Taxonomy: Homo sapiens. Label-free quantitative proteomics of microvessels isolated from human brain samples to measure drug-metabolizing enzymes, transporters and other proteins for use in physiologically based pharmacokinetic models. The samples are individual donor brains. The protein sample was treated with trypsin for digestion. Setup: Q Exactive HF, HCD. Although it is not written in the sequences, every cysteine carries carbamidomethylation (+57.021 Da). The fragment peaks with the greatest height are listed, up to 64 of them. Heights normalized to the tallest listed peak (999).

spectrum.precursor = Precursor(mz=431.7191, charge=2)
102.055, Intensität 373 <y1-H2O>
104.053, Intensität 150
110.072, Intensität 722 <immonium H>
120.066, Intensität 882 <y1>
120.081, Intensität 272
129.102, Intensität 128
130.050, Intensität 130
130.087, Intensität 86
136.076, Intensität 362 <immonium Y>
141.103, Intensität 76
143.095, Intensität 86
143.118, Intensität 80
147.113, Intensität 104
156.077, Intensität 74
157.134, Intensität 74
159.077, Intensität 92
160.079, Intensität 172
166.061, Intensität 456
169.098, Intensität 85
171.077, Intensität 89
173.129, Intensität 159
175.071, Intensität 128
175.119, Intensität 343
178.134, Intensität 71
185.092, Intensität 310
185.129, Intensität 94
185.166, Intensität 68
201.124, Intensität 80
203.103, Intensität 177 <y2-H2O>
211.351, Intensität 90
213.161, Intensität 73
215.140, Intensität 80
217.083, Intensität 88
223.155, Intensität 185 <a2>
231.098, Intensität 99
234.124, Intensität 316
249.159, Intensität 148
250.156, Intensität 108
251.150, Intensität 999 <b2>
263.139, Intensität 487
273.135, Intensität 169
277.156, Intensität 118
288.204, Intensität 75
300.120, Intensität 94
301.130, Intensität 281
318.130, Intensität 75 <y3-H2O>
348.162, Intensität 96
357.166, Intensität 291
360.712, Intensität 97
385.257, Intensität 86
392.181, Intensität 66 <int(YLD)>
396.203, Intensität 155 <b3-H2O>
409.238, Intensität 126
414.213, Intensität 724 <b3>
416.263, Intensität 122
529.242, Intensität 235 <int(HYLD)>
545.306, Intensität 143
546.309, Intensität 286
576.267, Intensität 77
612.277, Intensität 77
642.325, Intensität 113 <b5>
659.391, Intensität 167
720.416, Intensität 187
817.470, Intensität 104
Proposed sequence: IHYLDTT
Assignment confidence: 85%
Other possibilities: n/a
Mods: none
Matched intensity: 40%
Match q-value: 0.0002
Specificity: one end was not made by the enzyme
Order not shown by the fragments: I1-H2, L4-D5